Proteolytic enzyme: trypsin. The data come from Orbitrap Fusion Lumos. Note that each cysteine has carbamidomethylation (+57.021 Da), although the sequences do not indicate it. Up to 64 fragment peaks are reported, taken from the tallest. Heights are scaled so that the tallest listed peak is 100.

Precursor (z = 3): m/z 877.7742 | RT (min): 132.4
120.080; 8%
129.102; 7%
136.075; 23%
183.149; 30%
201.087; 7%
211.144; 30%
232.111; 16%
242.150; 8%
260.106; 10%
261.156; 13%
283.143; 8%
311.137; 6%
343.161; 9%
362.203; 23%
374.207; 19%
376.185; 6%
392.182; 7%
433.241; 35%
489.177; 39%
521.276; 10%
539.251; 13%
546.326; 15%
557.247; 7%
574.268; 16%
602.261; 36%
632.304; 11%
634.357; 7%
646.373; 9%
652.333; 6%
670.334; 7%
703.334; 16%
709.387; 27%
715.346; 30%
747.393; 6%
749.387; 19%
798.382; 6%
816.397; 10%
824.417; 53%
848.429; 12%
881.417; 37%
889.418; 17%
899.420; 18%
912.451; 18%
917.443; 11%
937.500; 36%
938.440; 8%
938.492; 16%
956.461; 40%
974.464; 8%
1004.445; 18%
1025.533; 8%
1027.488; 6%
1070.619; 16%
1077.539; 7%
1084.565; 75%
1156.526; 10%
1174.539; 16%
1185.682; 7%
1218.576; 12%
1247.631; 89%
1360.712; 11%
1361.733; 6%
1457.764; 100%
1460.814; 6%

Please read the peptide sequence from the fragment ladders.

The precursor ion at m/z 877.7742 carries charge 3+, so its neutral mass is 2630.301 Da.

y ions read from the C-terminal end; the starting point is water plus a proton (19.018):
y2 261.156: +242.138 = a gap that fits E + L/I, or K + N (order open)
y3 362.203: +101.047 = T
y4 433.241: +71.038 = A
y5 546.326: +113.085 = L/I
y6 709.387: +163.061 = Y
y7 824.417: +115.030 = D
y8 937.500: +113.083 = L/I
y9 1084.565: +147.065 = F
y10 1247.631: +163.066 = Y
y11 1360.712: +113.081 = L/I
y12 1457.764: +97.052 = P
Whole peptide (MH+) minus the last y ion: 1173.54 = residues not identified by this step

Starting from a proton (1.007), the b series reads from the N-terminus:
b2 260.106: +259.099 = a gap that fits C(+57.02) + V, or M + Q (order open)
b4 489.177: +229.071 = a gap that fits D + N (order open)
b5 602.261: +113.084 = L/I
b6 715.346: +113.085 = L/I
b7 816.397: +101.051 = T
b8 917.443: +101.046 = T
b9 974.464: +57.021 = G
b11 1174.539: +200.075 = a gap that fits A + E (order open)

From these steps alone: {259.099}{229.071}LLTTG{200.075}PLYFLDYLAT{242.138}. L is written for L/I.

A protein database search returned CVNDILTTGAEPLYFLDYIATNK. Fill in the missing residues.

Gap 259.099 -> C(cam)V (259.099)
Gap 229.071 -> ND (229.070)
Gap 200.075 -> AE (200.080)
Gap 242.138 -> NK (242.138)
Whole peptide: calculated 2630.294 Da, measured 2630.301.

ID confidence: 99%
What each peak is:
* 120.080 = immonium F
* 129.102 = y1-H2O
* 136.075 = immonium Y
* 183.149 = int PL-CO
* 201.087 = int AE
* 211.144 = int PL
* 232.111 = a2
* 260.106 = b2
* 261.156 = y2
* 283.143 = int YF-CO
* 311.137 = int YF
* 343.161 = int NDI
* 362.203 = y3
* 374.207 = int PLY
* 376.185 = int FLD
* 392.182 = int LDY
* 433.241 = y4
* 489.177 = b4
* 521.276 = int PLYF
* 539.251 = int YFLD
* 546.326 = y5
* 574.268 = a5
* 602.261 = b5
* 634.357 = int PLYFL
* 709.387 = y6
* 715.346 = b6
* 749.387 = int PLYFLD
* 798.382 = b7-H2O
* 816.397 = b7
* 824.417 = y7
* 899.420 = b8-H2O
* 917.443 = b8
* 937.500 = y8
* 956.461 = b9-H2O
* 974.464 = b9
* 1027.488 = b10-H2O
* 1084.565 = y9
* 1156.526 = b11-H2O
* 1174.539 = b11
* 1247.631 = y10
* 1360.712 = y11
* 1457.764 = y12